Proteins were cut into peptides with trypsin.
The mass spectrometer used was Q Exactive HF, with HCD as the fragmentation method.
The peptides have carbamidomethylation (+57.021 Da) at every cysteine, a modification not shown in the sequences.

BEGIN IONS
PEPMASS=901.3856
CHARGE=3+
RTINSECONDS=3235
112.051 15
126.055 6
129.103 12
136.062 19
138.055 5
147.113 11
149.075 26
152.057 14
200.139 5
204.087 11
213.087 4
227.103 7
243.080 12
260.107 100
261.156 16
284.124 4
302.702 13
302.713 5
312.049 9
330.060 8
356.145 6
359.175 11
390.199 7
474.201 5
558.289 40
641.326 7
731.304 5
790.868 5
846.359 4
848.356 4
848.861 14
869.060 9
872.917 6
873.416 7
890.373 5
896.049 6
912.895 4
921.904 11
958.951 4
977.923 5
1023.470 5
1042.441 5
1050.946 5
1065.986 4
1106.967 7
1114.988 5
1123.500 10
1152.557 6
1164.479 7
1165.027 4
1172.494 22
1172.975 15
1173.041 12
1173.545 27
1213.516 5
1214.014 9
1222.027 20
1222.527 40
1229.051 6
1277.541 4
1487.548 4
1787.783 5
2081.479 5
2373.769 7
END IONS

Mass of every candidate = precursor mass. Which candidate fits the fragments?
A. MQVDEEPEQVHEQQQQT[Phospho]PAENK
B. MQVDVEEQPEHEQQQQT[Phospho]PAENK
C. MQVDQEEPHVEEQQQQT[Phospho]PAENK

MQVDQEEPHVEEQQQQT[Phospho]PAENK (C). Series b and y, matched ions: 11 for A, 11 for B and 13 for C.

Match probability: 99%
Fragment matches: 147.113: y1+, 261.156: y2+, 390.199: y3+, 558.289: y5+, 921.904: y15++, 1050.946: y17++, 1114.988: y18++, 1172.494: y19++, 1222.027: y20++, 260.107: b2+, 359.175: b3+, 474.201: b4+, 731.304: b6+, 129.103: y1-H2O+, 641.326: y6-H3PO4+, 872.917: y15-H3PO4++, 912.895: y15-H2O++, 977.923: y16-NH3++, 1042.441: y17-NH3++, 1065.986: y18-H3PO4++, 1173.041: y20-H3PO4++, 1213.516: y20-NH3++, 1277.541: y21-NH3++, 243.080: b2-NH3+, 227.103: int EP, 356.145: int EEP, 873.416: y15-H3PO4++ isotope, 1173.545: y20-H3PO4++ isotope, 1214.014: y20-NH3++ isotope, 1222.527: y20++ isotope